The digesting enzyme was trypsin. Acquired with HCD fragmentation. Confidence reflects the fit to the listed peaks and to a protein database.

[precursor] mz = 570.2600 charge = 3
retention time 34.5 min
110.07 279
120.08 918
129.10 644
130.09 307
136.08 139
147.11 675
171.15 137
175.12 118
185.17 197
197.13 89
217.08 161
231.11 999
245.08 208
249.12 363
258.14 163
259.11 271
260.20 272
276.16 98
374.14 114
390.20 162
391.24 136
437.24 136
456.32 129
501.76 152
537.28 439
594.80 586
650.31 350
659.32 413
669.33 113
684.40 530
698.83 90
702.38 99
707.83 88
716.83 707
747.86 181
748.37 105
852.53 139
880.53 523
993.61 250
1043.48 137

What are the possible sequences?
{"EFDEDAEDRLVNEK": "very high, 99%"}

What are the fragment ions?
  147.11 y1
  276.16 y2
  390.20 y3
  437.24 y7++
  501.76 y8++
  537.28 y9++
  594.80 y10++
  659.32 y11++
  716.83 y12++
  129.10 y1-H2O
  130.09 y1-NH3
  258.14 y2-H2O
  650.31 y11-H2O++
  707.83 y12-H2O++
  259.11 b2-H2O
  374.14 b3-H2O
  249.12 a2
  217.08 int(DE-CO)
  245.08 int(DE)
  120.08 imm F

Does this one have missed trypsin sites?
1 skipped, after R9.

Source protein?
Septin-9 (Septin9, Q80UG5, Mus musculus), residues 475 to 488.

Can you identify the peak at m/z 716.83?
m/z 716.83 is y12++: the last 12 residues (DEDAEDRLVNEK), charge 2+.

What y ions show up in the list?
y1, y2, y3, y7, y8, y9, y10, y11 and y12.